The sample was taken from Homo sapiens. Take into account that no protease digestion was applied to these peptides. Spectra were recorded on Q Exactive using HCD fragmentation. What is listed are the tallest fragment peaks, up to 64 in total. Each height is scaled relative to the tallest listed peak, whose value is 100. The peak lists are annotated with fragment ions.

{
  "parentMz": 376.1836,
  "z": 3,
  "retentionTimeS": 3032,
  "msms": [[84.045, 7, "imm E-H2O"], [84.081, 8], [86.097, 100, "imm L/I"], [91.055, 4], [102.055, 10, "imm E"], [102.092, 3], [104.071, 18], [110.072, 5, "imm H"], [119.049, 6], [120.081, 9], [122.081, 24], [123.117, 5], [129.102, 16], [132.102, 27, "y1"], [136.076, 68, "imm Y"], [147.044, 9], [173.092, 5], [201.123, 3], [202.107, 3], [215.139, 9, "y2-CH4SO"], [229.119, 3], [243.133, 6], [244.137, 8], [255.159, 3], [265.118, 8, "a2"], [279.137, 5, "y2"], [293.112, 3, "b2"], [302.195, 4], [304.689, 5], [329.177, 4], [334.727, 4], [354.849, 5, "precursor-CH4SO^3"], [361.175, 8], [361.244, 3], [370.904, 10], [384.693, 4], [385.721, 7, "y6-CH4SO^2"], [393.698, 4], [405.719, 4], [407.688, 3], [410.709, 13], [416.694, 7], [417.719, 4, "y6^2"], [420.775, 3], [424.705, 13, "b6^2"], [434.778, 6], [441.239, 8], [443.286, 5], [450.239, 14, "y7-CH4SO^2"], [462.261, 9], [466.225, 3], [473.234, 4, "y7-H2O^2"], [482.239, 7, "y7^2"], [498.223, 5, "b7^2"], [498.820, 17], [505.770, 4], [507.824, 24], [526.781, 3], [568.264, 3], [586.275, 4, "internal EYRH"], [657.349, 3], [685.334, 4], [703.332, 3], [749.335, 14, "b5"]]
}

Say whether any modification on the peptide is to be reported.
Yes (oxidation on M7).

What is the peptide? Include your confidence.
  YEYRHVM(ox)L (very high)

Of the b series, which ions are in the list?
b2, b5, b6 and b7.